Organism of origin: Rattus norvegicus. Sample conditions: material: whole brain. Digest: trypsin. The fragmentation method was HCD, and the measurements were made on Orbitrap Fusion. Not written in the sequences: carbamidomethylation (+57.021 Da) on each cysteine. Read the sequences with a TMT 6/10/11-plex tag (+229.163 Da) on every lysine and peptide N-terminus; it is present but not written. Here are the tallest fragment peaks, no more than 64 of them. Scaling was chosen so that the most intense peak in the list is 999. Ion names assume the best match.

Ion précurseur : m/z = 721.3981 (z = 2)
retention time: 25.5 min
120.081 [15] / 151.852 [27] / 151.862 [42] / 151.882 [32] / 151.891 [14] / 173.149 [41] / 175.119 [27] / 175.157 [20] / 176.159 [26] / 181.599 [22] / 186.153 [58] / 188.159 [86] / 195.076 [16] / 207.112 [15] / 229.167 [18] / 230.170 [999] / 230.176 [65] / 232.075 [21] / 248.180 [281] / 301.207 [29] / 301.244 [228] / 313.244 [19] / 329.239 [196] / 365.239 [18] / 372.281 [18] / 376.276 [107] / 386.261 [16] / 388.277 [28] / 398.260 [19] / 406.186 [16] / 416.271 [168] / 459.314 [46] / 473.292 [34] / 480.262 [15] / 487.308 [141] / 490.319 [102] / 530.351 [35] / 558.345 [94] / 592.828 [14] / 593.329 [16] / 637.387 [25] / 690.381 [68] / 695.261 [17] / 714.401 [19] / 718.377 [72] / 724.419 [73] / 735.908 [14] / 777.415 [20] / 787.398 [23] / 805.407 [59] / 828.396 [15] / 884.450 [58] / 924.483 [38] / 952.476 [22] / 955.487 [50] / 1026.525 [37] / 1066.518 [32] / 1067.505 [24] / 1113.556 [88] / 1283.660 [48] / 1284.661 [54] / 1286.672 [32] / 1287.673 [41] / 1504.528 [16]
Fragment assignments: 376.276 (y1) | 490.319 (y2) | 637.387 (y3) | 724.419 (y4) | 884.450 (y5) | 955.487 (y6) | 1026.525 (y7) | 1113.556 (y8) | 329.239 (b1) | 416.271 (b2) | 487.308 (b3) | 558.345 (b4) | 718.377 (b5) | 805.407 (b6) | 952.476 (b7) | 1066.518 (b8) | 473.292 (y2-NH3) | 398.260 (b2-H2O) | 787.398 (b6-H2O) | 301.244 (a1) | 388.277 (a2) | 459.314 (a3) | 530.351 (a4) | 690.381 (a5) | 777.415 (a6) | 924.483 (a7) | 232.075 (int AC) | 120.081 (immonium F) | 230.170 (tag ion)
Top candidate: VSAACSFNK - very high, 99%
Modifications: only the fixed ones | Formula: C57[13C]8H106N14[15N]2O18S | Calculated monoisotopic mass: 1440.7801 Da | Error: +1.1 ppm | Matched intensity: 70% | Bond coverage: 8 of 8 | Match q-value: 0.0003 | Organism: Rattus norvegicus | Residues the ladder does not order: none